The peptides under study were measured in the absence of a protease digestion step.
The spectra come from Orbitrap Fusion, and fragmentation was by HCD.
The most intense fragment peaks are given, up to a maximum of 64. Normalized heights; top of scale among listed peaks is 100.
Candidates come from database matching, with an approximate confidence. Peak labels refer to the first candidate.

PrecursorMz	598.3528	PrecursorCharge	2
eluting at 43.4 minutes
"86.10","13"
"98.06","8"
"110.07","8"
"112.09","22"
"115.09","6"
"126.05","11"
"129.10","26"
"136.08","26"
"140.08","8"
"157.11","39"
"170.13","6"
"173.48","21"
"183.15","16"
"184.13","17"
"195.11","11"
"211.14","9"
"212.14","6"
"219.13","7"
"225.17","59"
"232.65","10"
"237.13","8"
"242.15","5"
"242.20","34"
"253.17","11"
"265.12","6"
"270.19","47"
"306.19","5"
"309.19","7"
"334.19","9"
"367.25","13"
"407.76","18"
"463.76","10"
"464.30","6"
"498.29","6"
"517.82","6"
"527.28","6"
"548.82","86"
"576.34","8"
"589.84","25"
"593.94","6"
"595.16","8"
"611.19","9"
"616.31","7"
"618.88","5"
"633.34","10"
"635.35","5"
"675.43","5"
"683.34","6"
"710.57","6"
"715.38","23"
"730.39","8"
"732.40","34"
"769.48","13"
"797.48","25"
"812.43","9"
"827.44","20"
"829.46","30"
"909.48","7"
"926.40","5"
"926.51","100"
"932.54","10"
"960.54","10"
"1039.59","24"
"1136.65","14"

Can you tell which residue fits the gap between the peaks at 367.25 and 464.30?
Gap 97.05: proline (P), residue mass 97.05.

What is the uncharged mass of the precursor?
1194.691 Da; that is (m/z − 1.00728) times 2.

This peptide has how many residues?
The peptide has 10 residues.

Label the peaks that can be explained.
{"219.13": "y2 +TV", "635.35": "y5 +PRY", "732.40": "y6 +P", "829.46": "y7 +P", "926.51": "y8 +P", "463.76": "y8^2+", "1039.59": "y9 +L", "270.19": "b2 +RL", "367.25": "b3 +P", "464.30": "b4 +P", "407.76": "b7^2+ +PPR", "715.38": "y6-17", "812.43": "y7-17", "909.48": "y8-17", "253.17": "b2-17", "797.48": "b7-17", "960.54": "b8-17", "242.20": "a2", "589.84": "p-17^2+", "183.15": "LP-28 internal", "195.11": "PP internal", "211.14": "LP internal", "265.12": "YT internal", "86.10": "immonium L/I", "112.09": "immonium R-17", "136.08": "immonium Y"}

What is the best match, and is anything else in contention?
RLPPPPRYTV
Certainty: 0.99